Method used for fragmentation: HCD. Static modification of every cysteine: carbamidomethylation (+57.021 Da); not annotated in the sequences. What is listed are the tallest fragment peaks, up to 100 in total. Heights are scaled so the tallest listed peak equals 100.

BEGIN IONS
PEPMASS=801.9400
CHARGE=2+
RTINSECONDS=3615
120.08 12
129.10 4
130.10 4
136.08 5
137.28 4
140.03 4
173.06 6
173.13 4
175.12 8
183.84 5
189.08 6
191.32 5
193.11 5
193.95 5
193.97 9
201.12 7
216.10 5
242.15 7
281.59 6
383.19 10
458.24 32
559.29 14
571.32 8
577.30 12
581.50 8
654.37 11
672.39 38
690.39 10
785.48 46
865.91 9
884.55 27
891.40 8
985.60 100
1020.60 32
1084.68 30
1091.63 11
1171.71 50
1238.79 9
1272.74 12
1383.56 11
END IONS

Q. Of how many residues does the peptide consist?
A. 16 residues.

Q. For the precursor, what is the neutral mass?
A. Take the m/z, subtract 1.00728, multiply what remains by 2, and you get 1601.865 Da.

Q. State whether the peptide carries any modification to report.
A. None to report.

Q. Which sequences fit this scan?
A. GDGTTSVTVLAAELLR
Probability correct: 99%
Alternative assignments: none

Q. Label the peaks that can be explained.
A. {"b2": 173.06, "int VT-CO": 173.13, "y1": 175.12, "int TS": 189.08, "int VT": 201.12, "y6": 672.39, "y7": 785.48, "y8": 884.55, "y9": 985.60, "y10": 1084.68, "y11": 1171.71, "y12": 1272.74}